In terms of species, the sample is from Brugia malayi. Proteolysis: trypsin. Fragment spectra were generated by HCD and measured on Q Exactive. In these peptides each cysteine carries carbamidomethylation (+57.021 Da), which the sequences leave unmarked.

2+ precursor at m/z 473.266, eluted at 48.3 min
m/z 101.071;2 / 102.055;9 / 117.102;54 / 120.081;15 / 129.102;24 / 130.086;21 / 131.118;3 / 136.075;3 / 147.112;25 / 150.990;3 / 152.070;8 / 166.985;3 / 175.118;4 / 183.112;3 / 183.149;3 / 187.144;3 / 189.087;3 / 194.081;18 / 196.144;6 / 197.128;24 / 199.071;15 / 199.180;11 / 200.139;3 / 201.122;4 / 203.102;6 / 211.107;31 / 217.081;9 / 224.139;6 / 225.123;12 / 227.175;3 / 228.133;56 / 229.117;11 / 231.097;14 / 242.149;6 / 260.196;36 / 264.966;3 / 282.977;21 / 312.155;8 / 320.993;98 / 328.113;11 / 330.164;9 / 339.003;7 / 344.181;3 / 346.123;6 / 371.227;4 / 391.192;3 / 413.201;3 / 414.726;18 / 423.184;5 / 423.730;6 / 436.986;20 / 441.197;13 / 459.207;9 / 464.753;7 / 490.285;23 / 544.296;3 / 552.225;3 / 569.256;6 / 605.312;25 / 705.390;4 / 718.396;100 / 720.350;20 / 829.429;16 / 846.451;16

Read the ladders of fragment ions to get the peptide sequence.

A precursor at m/z 473.266 with charge 2+ means a neutral mass of 944.517 Da.

y ions: C-terminus first, starting mass water plus a proton (19.018):
y1 147.112: +128.094 = K
y2 260.196: +113.084 = L/I
y4 490.285: +230.089 = a gap, perhaps E + T, or M + V
y5 605.312: +115.027 = D
y6 718.396: +113.084 = L/I
y7 846.451: +128.055 = Q
From the last y ion to the intact peptide (MH+): 99.07 = V

Partial sequence: VQLD[230.089]LK. Read L as L or I.

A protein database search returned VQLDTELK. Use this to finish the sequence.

TE accounts for the 230.089 gap (calc. 230.090).
The whole peptide comes to 944.518 Da, against 944.517 measured.

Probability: 0.99
Identified fragments: {"101.071": "imm(Q)", "102.055": "imm(E)", "129.102": "y1-H2O+", "130.086": "y1-NH3+", "147.112": "y1+", "189.087": "int. DT-CO", "199.071": "int. DT-H2O", "200.139": "a2+", "201.122": "int. LD-CO", "203.102": "int. TE-CO", "211.107": "b2-NH3+", "217.081": "int. DT", "228.133": "b2+", "229.117": "int. LD", "231.097": "int. TE", "242.149": "int. QL", "260.196": "y2+", "312.155": "int. LDT-H2O", "328.113": "int. DTE-H2O", "330.164": "int. LDT", "344.181": "int. TEL", "346.123": "int. DTE", "371.227": "y3-H2O+", "414.726": "y7-H2O++", "423.730": "y7++", "459.207": "int. LDTE", "464.753": "precursor-NH3++", "490.285": "y4+", "605.312": "y5+", "718.396": "y6+", "829.429": "y7-NH3+", "846.451": "y7+"}